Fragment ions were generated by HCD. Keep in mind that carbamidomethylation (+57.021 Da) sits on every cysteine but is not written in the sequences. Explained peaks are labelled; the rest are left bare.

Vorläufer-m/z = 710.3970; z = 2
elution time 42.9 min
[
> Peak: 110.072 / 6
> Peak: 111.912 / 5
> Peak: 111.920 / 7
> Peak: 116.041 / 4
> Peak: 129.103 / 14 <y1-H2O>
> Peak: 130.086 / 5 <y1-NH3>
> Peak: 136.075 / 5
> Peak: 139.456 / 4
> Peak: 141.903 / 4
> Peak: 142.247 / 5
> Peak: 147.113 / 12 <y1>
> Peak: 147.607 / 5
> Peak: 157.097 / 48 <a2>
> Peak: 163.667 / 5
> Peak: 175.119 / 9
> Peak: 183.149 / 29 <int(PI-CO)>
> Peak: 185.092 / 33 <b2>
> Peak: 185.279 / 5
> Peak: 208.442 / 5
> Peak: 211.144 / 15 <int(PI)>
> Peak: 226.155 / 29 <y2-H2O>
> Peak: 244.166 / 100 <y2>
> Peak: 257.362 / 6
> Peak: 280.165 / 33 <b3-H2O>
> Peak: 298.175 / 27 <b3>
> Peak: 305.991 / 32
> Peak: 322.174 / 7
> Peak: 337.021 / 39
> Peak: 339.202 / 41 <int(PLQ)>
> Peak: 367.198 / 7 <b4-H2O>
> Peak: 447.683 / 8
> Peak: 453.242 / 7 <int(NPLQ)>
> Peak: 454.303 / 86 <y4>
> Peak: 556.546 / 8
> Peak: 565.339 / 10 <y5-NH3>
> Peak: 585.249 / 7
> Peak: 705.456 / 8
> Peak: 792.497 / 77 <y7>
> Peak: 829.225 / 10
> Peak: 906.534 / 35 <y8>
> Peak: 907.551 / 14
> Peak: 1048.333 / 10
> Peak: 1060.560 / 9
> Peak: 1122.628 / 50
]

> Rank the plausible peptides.
SPISENPLQPLPK
Conf.: confident, 99%

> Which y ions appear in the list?
y1, y2, y4, y7 and y8.

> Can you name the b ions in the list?
b2 and b3.

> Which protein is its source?
Trafficking kinesin-binding protein 2 (TRAK2, O60296), residues 757 to 769.